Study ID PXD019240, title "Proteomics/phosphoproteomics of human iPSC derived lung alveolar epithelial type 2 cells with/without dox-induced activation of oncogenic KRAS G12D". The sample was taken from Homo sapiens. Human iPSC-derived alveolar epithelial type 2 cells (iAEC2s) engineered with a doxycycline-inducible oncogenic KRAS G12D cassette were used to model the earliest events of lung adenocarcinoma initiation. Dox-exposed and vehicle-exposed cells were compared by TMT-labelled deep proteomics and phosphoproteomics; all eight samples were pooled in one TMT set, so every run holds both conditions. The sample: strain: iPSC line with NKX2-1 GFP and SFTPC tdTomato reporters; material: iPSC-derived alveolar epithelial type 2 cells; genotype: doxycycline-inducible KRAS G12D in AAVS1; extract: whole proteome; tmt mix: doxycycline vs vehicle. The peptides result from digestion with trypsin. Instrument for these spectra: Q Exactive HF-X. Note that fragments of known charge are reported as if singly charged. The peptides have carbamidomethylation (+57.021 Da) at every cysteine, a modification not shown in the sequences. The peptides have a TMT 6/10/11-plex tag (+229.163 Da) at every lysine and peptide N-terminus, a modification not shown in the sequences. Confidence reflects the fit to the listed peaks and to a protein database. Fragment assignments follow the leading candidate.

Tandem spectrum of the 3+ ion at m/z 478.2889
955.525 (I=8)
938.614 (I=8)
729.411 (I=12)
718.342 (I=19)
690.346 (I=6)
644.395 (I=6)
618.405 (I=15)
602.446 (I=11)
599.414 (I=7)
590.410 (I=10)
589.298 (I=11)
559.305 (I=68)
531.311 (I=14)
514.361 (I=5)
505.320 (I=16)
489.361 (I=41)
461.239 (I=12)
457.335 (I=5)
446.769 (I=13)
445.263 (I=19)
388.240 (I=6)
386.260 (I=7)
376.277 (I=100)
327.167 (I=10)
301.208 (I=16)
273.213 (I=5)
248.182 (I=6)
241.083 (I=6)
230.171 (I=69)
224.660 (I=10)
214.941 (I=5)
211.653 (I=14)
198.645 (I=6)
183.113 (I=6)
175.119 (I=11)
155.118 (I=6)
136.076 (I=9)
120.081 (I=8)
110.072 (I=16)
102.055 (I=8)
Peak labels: 376.277: y1 +K, 489.361: y2 +L, 590.410: y3 +T, 301.208: b1 +A, 388.240: b2 +S, 445.263: b3 +G, 559.305: b4 +N, 729.411: b6 +LG, 273.213: a1, 531.311: a4, 230.171: cleaved tag
Putative IDs:
- ASGNLGNTLK (confidence 0.99)
Modifications: only the fixed ones; Elemental formula: C56[13C]8H111N15[15N]2O19; Precursor error: -0.2 ppm; Share of listed intensity explained: 57%; Backbone bonds with an ion: 8 of 9; Residues the ladder does not order: L5-G6